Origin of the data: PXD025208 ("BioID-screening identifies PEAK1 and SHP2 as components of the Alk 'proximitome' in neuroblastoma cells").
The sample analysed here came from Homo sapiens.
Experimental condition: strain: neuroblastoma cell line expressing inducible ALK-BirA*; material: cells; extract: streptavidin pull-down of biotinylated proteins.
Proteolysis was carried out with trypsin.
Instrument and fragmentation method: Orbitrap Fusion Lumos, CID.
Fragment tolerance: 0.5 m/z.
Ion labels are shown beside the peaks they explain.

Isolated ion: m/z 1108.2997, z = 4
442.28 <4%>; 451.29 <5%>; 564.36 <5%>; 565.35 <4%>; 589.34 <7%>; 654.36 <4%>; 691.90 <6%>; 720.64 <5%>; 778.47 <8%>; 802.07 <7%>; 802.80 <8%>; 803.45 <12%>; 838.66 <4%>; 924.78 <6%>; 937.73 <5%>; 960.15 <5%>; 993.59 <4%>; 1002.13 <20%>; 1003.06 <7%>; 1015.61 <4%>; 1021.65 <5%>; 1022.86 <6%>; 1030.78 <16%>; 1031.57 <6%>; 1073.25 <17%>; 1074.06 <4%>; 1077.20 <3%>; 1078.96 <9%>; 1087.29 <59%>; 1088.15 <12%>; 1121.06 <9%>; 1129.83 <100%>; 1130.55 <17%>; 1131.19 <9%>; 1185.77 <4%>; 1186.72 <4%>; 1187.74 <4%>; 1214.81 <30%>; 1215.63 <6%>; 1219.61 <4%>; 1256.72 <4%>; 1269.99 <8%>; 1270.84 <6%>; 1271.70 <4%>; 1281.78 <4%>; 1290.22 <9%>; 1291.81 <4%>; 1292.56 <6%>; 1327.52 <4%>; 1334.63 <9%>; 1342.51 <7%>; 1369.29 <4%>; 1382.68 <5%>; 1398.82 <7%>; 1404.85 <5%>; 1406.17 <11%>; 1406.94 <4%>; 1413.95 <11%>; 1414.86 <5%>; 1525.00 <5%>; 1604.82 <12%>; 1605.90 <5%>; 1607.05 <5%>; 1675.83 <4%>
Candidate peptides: unknown